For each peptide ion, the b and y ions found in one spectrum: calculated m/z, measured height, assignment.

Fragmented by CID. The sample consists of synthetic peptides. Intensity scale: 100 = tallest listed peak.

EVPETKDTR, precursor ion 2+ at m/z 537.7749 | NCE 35
175.119; 10 [y1]
276.167; 83 [y2]
375.193; 2 [y6^2]
391.194; 3 [y3]
400.195; 3 [b7^2]
423.719; 100 [y7^2]
450.719; 2 [b8^2]
455.214; 3 [b4]
473.254; 28 [y8^2]
519.289; 18 [y4]
556.261; 3 [b5]
620.336; 8 [y5]
684.356; 2 [b6]
749.379; 2 [y6]
799.383; 50 [b7]
846.432; 18 [y7]
900.431; 3 [b8]
945.500; 2 [y8]

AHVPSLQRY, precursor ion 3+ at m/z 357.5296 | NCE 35
182.081; 4 [y1]
233.624; 11 [y3^2]
246.632; 7 [b5^2]
290.166; 13 [y4^2]
303.174; 24 [b6^2]
308.172; 2 [b3]
338.182; 9 [y2]
367.203; 8 [b7^2]
445.254; 7 [b8^2]
466.241; 100 [y3]
492.257; 25 [b5]
579.325; 7 [y4]
605.341; 5 [b6]

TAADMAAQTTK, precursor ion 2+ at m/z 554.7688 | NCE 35
173.092; 24 [b2]
244.129; 18 [b3]
248.160; 6 [y2]
349.208; 29 [y3]
359.156; 22 [b4]
375.694; 4 [y7^2]
433.208; 6 [y8^2]
468.726; 26 [y9^2]
477.267; 30 [y4]
490.197; 32 [b5]
504.245; 5 [y10^2]
548.304; 46 [y5]
561.234; 4 [b6]
619.341; 73 [y6]
632.271; 18 [b7]
750.381; 39 [y7]
760.329; 15 [b8]
861.377; 8 [b9]
865.408; 38 [y8]
936.445; 100 [y9]
962.425; 8 [b10]

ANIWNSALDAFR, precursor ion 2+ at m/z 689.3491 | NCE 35
299.171; 23 [b3]
322.187; 16 [y2]
393.224; 24 [y3]
485.251; 28 [b4]
508.251; 52 [y4]
540.267; 3 [y9^2]
596.809; 38 [y10^2]
599.294; 21 [b5]
621.336; 43 [y5]
653.831; 4 [y11^2]
757.363; 8 [b7]
779.405; 60 [y7]
870.447; 14 [b8]
893.448; 95 [y8]
985.474; 10 [b9]
1056.511; 9 [b10]
1079.527; 100 [y9]
1192.611; 12 [y10]
1203.579; 10 [b11]

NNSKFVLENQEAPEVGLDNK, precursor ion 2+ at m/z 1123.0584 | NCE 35
376.183; 4 [y3]
444.220; 2 [b4]
489.267; 3 [y4]
546.288; 25 [y5]
591.289; 6 [b5]
645.357; 18 [y6]
687.836; 1 [b12^2]
690.357; 13 [b6]
774.399; 3 [y7]
800.884; 1 [b14^2]
803.441; 12 [b7]
871.452; 100 [y8]
932.484; 15 [b8]
942.489; 41 [y9]
965.499; 8 [y17^2]
992.984; 3 [b18^2]
1009.015; 13 [y18^2]
1046.526; 5 [b9]
1050.006; 2 [b19^2]
1066.037; 3 [y19^2]
1071.532; 15 [y10]
1174.585; 6 [b10]
1199.590; 6 [y11]
1303.628; 18 [b11]
1313.633; 30 [y12]
1374.665; 45 [b12]
1442.676; 24 [y13]
1471.718; 3 [b13]
1555.760; 32 [y14]
1600.760; 10 [b14]
1654.828; 12 [y15]
1699.829; 20 [b15]
1756.850; 2 [b16]
1801.897; 10 [y16]
1869.934; 5 [b17]
1984.961; 19 [b18]

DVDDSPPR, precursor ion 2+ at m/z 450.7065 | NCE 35
175.119; 1 [y1]
215.103; 36 [b2]
272.172; 3 [y2]
330.130; 10 [b3]
343.659; 2 [y6^2]
369.224; 36 [y3]
393.193; 2 [y7^2]
456.257; 12 [y4]
532.189; 25 [b5]
571.283; 17 [y5]
686.310; 100 [y6]

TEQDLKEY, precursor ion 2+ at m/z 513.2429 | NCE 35
182.081; 19 [y1]
231.098; 46 [b2]
311.124; 8 [y2]
359.156; 9 [b3]
398.198; 22 [y6^2]
422.706; 11 [b7^2]
439.219; 39 [y3]
462.719; 4 [y7^2]
474.183; 14 [b4]
552.303; 18 [y4]
587.267; 27 [b5]
667.330; 34 [y5]
715.362; 16 [b6]
795.388; 100 [y6]
844.405; 46 [b7]
924.431; 1 [y7]

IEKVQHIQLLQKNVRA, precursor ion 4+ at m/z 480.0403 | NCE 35
243.134; 5 [b2]
345.224; 3 [y3]
368.211; 2 [b6^2]
394.915; 2 [y10^3]
414.756; 1 [y7^2]
424.753; 2 [b7^2]
440.602; 3 [y11^3]
444.266; 2 [b11^3]
459.267; 9 [y4]
471.298; 9 [y8^2]
488.782; 2 [b8^2]
516.311; 10 [y13^3]
535.327; 10 [y9^2]
545.324; 5 [b9^2]
559.009; 100 [y14^3]
587.362; 6 [y5]
591.870; 7 [y10^2]
598.356; 1 [b5]
601.866; 16 [b10^2]
610.035; 1 [b15^3]
660.399; 4 [y11^2]
665.896; 5 [b11^2]
715.421; 4 [y6]
724.428; 4 [y12^2]
735.415; 3 [b6]
773.962; 6 [y13^2]

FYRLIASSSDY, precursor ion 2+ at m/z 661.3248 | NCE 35
297.108; 18 [y2]
311.139; 3 [b2]
384.140; 9 [y3]
467.240; 14 [b3]
469.758; 4 [b8^2]
471.172; 17 [y4]
513.274; 2 [b9^2]
558.204; 32 [y5]
570.788; 94 [b10^2]
580.324; 11 [b4]
587.791; 6 [y10^2]
629.241; 63 [y6]
693.408; 100 [b5]
742.325; 7 [y7]
764.445; 86 [b6]
851.477; 58 [b7]
855.409; 14 [y8]
938.509; 26 [b8]
1011.511; 8 [y9]
1025.542; 26 [b9]
1140.568; 27 [b10]

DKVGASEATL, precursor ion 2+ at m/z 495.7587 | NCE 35
233.150; 32 [y2]
244.129; 24 [b2]
304.187; 13 [y3]
343.198; 21 [b3]
344.169; 5 [b7^2]
379.688; 5 [b8^2]
400.219; 16 [b4]
430.211; 68 [b9^2]
433.229; 18 [y4]
438.245; 11 [y9^2]
471.256; 68 [b5]
520.261; 32 [y5]
558.288; 18 [b6]
591.298; 16 [y6]
648.320; 26 [y7]
687.331; 34 [b7]
747.388; 82 [y8]
758.368; 55 [b8]
859.416; 100 [b9]

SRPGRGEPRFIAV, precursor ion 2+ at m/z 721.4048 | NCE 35
244.140; 3 [b2]
398.215; 5 [b4]
497.270; 9 [b9^2]
551.312; 6 [y10^2]
554.316; 9 [b5]
570.805; 2 [b10^2]
599.838; 13 [y11^2]
605.377; 6 [y5]
611.337; 16 [b6]
627.347; 3 [b11^2]
662.865; 31 [b12^2]
677.889; 8 [y12^2]
702.430; 100 [y6]
740.380; 25 [b7]
831.472; 3 [y7]
888.494; 13 [y8]
1044.595; 2 [y9]
1198.669; 13 [y11]

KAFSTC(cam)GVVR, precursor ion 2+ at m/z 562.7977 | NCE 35
175.119; 7 [y1]
200.139; 7 [b2]
274.187; 5 [y2]
346.181; 2 [y6^2]
347.208; 7 [b3]
348.163; 2 [b6^2]
373.256; 2 [y3]
389.697; 3 [y7^2]
430.277; 16 [y4]
434.240; 5 [b4]
463.232; 5 [y8^2]
498.750; 3 [y9^2]
535.287; 7 [b5]
590.308; 20 [y5]
691.356; 32 [y6]
695.318; 3 [b6]
752.340; 3 [b7]
778.388; 65 [y7]
851.408; 7 [b8]
925.456; 100 [y8]
950.476; 12 [b9]
996.493; 88 [y9]

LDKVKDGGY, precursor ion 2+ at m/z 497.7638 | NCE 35
182.081; 10 [y1]
228.644; 1 [b4^2]
229.118; 8 [b2]
239.103; 4 [y2]
296.124; 3 [y3]
357.213; 8 [b3]
383.708; 100 [y7^2]
407.227; 6 [b8^2]
411.151; 5 [y4]
441.222; 45 [y8^2]
456.282; 24 [b4]
539.246; 39 [y5]
584.377; 4 [b5]
638.314; 65 [y6]
699.404; 6 [b6]
756.425; 2 [b7]
766.409; 28 [y7]
813.446; 5 [b8]
881.436; 9 [y8]